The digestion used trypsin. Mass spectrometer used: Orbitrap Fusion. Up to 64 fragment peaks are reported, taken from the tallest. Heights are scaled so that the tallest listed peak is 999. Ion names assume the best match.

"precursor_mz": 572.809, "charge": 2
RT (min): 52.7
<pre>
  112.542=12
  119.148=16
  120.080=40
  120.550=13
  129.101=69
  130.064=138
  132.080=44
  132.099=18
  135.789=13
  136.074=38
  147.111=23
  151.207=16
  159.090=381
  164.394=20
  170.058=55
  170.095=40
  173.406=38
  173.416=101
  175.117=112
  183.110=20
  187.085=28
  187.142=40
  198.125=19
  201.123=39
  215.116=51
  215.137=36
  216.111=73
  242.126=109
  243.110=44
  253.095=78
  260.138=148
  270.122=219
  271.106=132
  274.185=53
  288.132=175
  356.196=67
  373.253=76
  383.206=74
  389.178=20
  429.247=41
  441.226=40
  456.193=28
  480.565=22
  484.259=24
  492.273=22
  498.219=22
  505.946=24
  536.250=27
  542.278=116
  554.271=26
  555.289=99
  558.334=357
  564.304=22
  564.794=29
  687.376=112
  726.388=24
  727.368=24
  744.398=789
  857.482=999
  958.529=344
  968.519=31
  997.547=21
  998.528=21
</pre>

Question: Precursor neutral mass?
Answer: 1143.603 Da = 2 × (m/z − 1.00728).

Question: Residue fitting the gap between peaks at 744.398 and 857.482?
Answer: They sit 113.084 apart, and that matches leucine or isoleucine (L/I) (residue mass 113.084).

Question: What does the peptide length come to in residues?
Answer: It has 10 residues.

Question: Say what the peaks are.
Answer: 175.117 y1 +R; 274.185 y2 +V; 373.253 y3 +V; 558.334 y5 +GQ; 687.376 y6 +E; 744.398 y7 +G; 857.482 y8 +L; 429.247 y8++; 958.529 y9 +T; 288.132 b2 +WT; 726.388 y7-H2O; 727.368 y7-NH3; 270.122 b2-H2O; 383.206 b3-H2O; 260.138 a2; 187.142 internal TL-CO; 215.137 internal TL; 159.090 immonium W

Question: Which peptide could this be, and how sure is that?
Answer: WTLGEGQVVR
Estimated confidence: 0.99

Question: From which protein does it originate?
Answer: 72 kDa type IV collagenase (MMP2, P08253), residues 213 to 222.

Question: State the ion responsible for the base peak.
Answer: m/z 857.482 is labelled y8, which refers to the last 8 residues (LGEGQVVR), charge 1+.

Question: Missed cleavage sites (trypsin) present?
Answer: No, none.

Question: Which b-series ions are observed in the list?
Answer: b2.